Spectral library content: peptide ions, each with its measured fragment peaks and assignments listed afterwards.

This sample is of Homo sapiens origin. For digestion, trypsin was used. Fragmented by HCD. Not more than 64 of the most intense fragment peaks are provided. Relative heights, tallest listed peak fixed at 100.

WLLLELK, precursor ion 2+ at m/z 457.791
110.072 7
115.055 7
117.058 2
120.082 2
129.094 2
129.103 29 y_1-H2O
130.066 21
130.087 15 y_1-NH3
132.082 33
142.066 2
144.082 9
147.114 23 y_1
159.093 74 imm(W)
160.077 4
168.082 7
170.061 100
175.120 2
186.089 2
187.088 18
196.114 4
198.129 12
199.182 27
200.145 29
210.129 9
213.139 3
215.140 3
225.162 2
227.155 17
227.177 48
232.142 21
242.188 12 y_2-H2O
243.135 24
255.151 86
260.199 64 y_2
262.120 2
267.245 3
270.282 8
272.177 66 a_2
283.146 19
295.239 3
300.172 14 b_2
329.194 2
338.209 2 internal LLE-H2O
340.262 7 internal LLL
356.221 50 internal LLE
368.236 10
371.231 28 y_3-H2O
384.199 2
389.244 13 y_3
396.230 7
441.310 8
444.226 14
451.296 2
455.904 2
469.305 22 internal LLLE
502.326 28 y_4
509.314 3
538.368 2
571.828 2
610.369 2
615.411 65 y_5
638.358 3
728.497 45 y_6
859.487 2
Confidence in the match: 90%
Runners-up: WIIIELK (10%)

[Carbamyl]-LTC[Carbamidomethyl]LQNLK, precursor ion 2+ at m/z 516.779
72.082 15
74.061 5 imm(T)
84.045 5 imm(Q-NH3)
84.082 12 imm(K-NH3)
86.097 100 imm(L/I)
89.060 1
101.071 4 imm(Q)
110.072 4
115.087 9
119.082 7
120.081 17
127.087 2
129.066 2
129.103 65 a_1
130.087 7 y_1-NH3
133.043 11 imm(C(cam))
136.076 8
142.123 4
143.081 8
147.113 18 y_1
152.108 1
156.077 4
157.097 25 b_1
169.134 4
171.113 2
172.072 2
173.129 1
175.119 4
183.113 1
187.144 7
197.129 2
199.182 2
201.124 6
214.154 1 internal LQ-CO
215.140 5
226.082 2
228.135 5 internal NL
230.150 2 a_2
239.090 2
240.135 3 b_2-H2O
242.150 8 internal LQ
243.109 6 internal QN
244.076 2 internal TC[Carbamidomethyl]-H2O
246.127 6 internal C[Carbamidomethyl]L-CO
257.160 1
260.197 6 y_2
262.086 6 internal TC[Carbamidomethyl]
272.072 2
274.122 2 internal C[Carbamidomethyl]L
309.156 3
356.193 6 internal LQN
357.212 4 y_3-NH3
374.240 10 y_3
402.179 4 internal C[Carbamidomethyl]LQ
414.172 1
455.681 1
484.287 5 y_4-H2O
485.273 9 y_4-NH3
502.297 10 y_4
503.232 1 internal TC[Carbamidomethyl]LQ
615.384 14 y_5
775.409 11 y_6
876.463 10 y_7
886.439 5 b_7
Confidence in the match: 99%

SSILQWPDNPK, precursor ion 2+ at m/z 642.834
129.102 7 y_1-H2O
130.087 3 y_1-NH3
131.119 4
147.076 6 a_2
147.113 5 y_1
157.061 3 b_2-H2O
159.092 5 imm(W)
173.129 5 internal SI-CO
175.072 10 b_2
175.119 10
179.049 3
191.082 3
199.181 7 internal IL-CO
201.124 4 internal SI
213.087 5 internal PD
225.124 5
226.155 6 y_2-H2O
227.176 5 internal IL
242.150 22 internal LQ
244.166 29 y_2
251.151 3
256.166 10
270.124 4
270.145 61 b_3-H2O
271.177 4
285.649 3 y_5²⁺
287.151 4 internal QW-CO
288.156 27 b_3
292.133 3
297.135 4
299.136 3
315.145 3 internal QW
327.130 25 internal PDN
341.182 9 y_3-NH3
350.150 4
351.154 4
355.234 11 internal ILQ
358.209 24 y_3
370.246 3
397.257 3
398.204 3
399.167 3 internal WPD
401.239 8 b_4
424.182 3 internal PDNP
428.230 3 internal LQW
433.712 4 y_7-H2O²⁺
456.210 4 y_4-NH3
473.236 8 y_4
496.183 8
513.210 9 internal WPDN
552.280 6 y_5-H2O
553.261 13 y_5-NH3
570.289 100 y_5
599.424 12
625.408 4
677.326 7
738.356 4 y_6-H2O
739.340 8 y_6-NH3
756.368 49 y_6
866.411 5 y_7-H2O
867.400 20 y_7-NH3
884.426 10 y_7
936.515 8
997.510 16 y_8
Confidence in the match: 99%

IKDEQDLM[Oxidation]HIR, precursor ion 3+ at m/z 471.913
129.103 100
136.077 5
141.103 5
147.114 8
169.098 5
175.120 16 y_1
181.098 18
197.166 4
201.125 7
209.093 20
215.140 4
217.083 5
226.156 18
229.120 10
242.188 12 b_2
245.077 6
288.205 20 y_2
343.197 12 y_5²⁺
358.163 4
365.176 4 b_6²⁺
425.265 20 y_3
428.214 5
428.880 5
429.211 5
434.217 23 y_10³⁺
436.247 8
450.580 26 p-CH4SO³⁺
456.231 4 y_7-NH3²⁺
458.313 16
464.739 5 y_7²⁺
465.909 7 p-H2O³⁺
466.576 8
488.165 4 internal DEQD
508.304 6 y_4-CH4SO
513.318 8
519.271 4
520.259 4 y_8-H2O²⁺
529.259 6 y_8²⁺
537.277 4
554.776 17 y_9-CH4SO²⁺
557.291 4
572.300 11 y_4
575.298 6
578.265 6 y_9-NH3²⁺
578.768 7 y_9-NH3²⁺ M+1
585.804 11
586.305 11
586.776 73 y_9²⁺
590.310 6
607.348 9
608.344 4
616.260 4
618.825 8 y_10-CH4SO²⁺
642.314 4 y_10-NH3²⁺
650.823 34 y_10²⁺
661.343 8
702.407 6
715.441 17
729.347 16 b_6
733.356 12
774.432 7
800.415 4 y_6
830.466 24
945.445 5
Confidence in the match: 99%

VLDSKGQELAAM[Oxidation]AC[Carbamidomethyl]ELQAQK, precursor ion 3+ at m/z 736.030
101.071 18 imm(Q)
102.055 18 imm(E)
110.071 29
115.087 5
120.081 41
127.086 8
129.066 7
129.102 100 y_1-H2O
130.086 30 y_1-NH3
136.076 44
138.055 19
141.102 14
147.113 32 y_1
155.081 19
158.092 6
173.128 15
175.119 45
183.076 6
185.165 59 a_2
186.086 8
187.144 6
199.071 5
201.085 5
201.123 6
207.113 5
213.159 24 b_2
215.138 8
216.133 7
219.079 7
226.119 8
233.129 5
240.134 13
242.149 5
257.159 5 y_2-H2O
258.144 17 y_2-NH3
290.079 8
290.115 13 internal AAM[Oxidation]
346.209 22 y_3
390.166 5
403.166 6 internal C[Carbamidomethyl]EL
456.255 7 y_4-H2O
474.266 8 y_4
587.346 18 y_5
588.806 41
605.263 5
618.014 20
639.326 6
661.842 5
687.362 6
695.867 48
716.385 20 y_6
717.372 6
730.382 5
758.364 15
829.405 7
857.445 29 b_8
858.431 8
876.422 21 y_7
900.443 6
947.460 31 y_8
1013.489 5
1030.493 7 b_19²⁺
1041.569 5
1101.542 6
Confidence in the match: 99%